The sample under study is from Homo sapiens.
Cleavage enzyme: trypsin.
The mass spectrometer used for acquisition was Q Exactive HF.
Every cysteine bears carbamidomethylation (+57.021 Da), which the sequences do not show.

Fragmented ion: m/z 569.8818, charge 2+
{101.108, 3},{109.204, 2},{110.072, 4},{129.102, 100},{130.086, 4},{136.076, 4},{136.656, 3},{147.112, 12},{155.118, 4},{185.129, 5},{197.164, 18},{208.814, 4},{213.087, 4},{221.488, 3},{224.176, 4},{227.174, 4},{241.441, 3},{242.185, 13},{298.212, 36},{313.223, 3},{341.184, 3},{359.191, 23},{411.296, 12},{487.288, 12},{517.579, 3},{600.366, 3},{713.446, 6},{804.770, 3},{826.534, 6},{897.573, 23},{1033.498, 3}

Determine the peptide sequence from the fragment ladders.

The precursor is at m/z 569.8818, its charge is 2+, and its neutral mass is 1137.749 Da.

y series, C-terminal residue first, counted from water plus a proton (19.018):
y1 147.112: +128.094 = K
y3 359.191: +212.079 = a gap (could be D + P, in either order)
y4 487.288: +128.097 = K
y5 600.366: +113.078 = L/I
y6 713.446: +113.080 = L/I
y7 826.534: +113.088 = L/I
y8 897.573: +71.039 = A
From the final y ion to the whole peptide (MH+): 241.18 = a gap (could be K + L/I, in either order)

b ions, from the N-terminus, starting at a proton (1.007):
b2 242.185: +241.178 = a gap (could be K + L/I, in either order)
b3 313.223: +71.038 = A

Together the steps give [241.178 Da]ALLLK[212.079 Da]K, with each open stretch written as its mass. L = Leu or Ile.

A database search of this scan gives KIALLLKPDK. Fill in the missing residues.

- KI: calculated 241.179, observed 241.178
- PD: calculated 212.080, observed 212.079
Its calculated mass is 1137.749 Da, and the precursor gives 1137.749.

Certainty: firm
Labelled peaks:
101.108: a1
129.102: y1-H2O
130.086: y1-NH3
147.112: y1
224.176: b2-H2O
242.185: b2
298.212: internal-IAL
313.223: b3
341.184: y3-H2O
359.191: y3
411.296: internal-IALL
487.288: y4
600.366: y5
713.446: y6
826.534: y7
897.573: y8